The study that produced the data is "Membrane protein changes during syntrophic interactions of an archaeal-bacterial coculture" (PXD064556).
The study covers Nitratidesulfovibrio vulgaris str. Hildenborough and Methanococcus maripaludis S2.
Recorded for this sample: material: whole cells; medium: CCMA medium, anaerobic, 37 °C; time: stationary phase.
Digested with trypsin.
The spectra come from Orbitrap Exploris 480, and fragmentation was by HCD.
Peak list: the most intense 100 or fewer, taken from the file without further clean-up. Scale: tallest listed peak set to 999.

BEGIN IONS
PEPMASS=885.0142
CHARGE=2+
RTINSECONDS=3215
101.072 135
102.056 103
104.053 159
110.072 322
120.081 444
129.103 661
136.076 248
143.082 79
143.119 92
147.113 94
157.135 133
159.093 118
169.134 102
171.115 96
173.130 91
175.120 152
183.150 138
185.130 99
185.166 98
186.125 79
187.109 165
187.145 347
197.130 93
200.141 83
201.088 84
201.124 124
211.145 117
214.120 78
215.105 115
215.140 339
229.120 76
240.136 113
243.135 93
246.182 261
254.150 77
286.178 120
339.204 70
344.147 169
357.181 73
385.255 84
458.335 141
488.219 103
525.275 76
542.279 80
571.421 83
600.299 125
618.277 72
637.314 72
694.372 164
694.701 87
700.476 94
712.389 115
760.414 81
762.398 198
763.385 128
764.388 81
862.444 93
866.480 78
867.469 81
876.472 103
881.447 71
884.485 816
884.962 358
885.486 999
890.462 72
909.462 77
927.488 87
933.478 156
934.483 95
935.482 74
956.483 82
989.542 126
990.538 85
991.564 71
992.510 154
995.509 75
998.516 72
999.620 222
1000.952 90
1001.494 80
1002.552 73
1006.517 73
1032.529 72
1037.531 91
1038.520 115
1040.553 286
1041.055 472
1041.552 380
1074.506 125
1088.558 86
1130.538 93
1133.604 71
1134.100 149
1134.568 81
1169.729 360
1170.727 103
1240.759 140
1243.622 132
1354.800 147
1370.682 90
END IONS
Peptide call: TLAENAGLDAIEILVKV 0.99
Formula: C79H137N19O26
Calculated monoisotopic mass: 1767.9982 Da
Precursor error: +8.8 ppm
Explained intensity: 17%
Specificity: one end was not made by the enzyme
Labelled peaks:
- 102.056: Imm-E
- 187.145: a2
- 197.130: b2-H2O
- 215.140: b2
- 246.182: y2
- 286.178: b3
- 458.335: y4
- 571.421: y5
- 600.299: b6
- 999.620: y9
- 1169.729: y11
- 1170.727: y11 13C
- 1240.759: y12
- 1354.800: y13